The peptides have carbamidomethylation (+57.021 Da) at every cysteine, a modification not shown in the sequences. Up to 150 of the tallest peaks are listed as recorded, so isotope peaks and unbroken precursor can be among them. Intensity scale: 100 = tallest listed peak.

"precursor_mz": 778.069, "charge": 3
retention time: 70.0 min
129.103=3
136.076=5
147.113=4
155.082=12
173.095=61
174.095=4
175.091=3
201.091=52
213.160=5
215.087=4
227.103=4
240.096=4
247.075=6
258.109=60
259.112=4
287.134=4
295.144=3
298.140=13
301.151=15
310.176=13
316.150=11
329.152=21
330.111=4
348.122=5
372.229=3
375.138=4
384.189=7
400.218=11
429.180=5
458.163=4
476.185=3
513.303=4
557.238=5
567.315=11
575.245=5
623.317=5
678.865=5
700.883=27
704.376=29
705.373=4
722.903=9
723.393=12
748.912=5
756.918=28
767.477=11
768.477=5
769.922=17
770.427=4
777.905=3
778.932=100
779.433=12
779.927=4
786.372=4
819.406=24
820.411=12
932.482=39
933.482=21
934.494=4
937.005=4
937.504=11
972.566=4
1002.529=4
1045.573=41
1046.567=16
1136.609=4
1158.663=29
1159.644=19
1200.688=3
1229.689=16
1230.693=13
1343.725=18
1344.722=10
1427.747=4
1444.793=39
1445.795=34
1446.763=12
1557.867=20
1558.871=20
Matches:
#1 AEGAMDTVITNALILDHSGIYK | 99%
Elemental formula: C102H166N26O34S
Theoretical neutral mass: 2331.1780 Da
Explained intensity: 65%
Bonds covered: 16 of 21
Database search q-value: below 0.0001
Protein match: Urease subunit alpha 1 (ureC1, Q93T81)
Position in protein: 64-85
Measured neutral mass: 2331.185 Da
Labelled peaks: 147.113: y1, 310.176: y2, 567.315: y5, 704.376: y6, 819.406: y7, 932.482: y8, 1045.573: y9, 1158.663: y10, 1229.689: y11, 1343.725: y12, 1444.793: y13, 722.903: y13 2+, 1557.867: y14, 937.005: y17 2+, 1002.529: y18 2+, 201.091: b2, 258.109: b3, 329.152: b4, 129.103: y1-H2O, 1427.747: y13-NH3, 240.096: b3-H2O, 173.095: a2, 301.151: a4, 213.160: VI internal, 247.075: MD internal, 287.134: TNA internal, 298.140: DTV-H2O internal, 316.150: DTV internal, 330.111: MDT-H2O internal, 348.122: MDT internal, 400.218: ITNA internal, 136.076: Imm-Y, 259.112: b3 isotope, 705.373: y6 isotope, 820.411: y7 isotope, 933.482: y8 isotope, 934.494: y8 2nd isotope, 1230.693: y11 isotope, 1344.722: y12 isotope, 1445.795: y13 isotope, 1558.871: y14 isotope

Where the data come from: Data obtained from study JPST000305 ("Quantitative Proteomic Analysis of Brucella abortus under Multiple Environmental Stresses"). Taxon: Brucella abortus. Experimental condition: strain: 104-M; material: cells. Protease: trypsin. MS instrument: Q Exactive.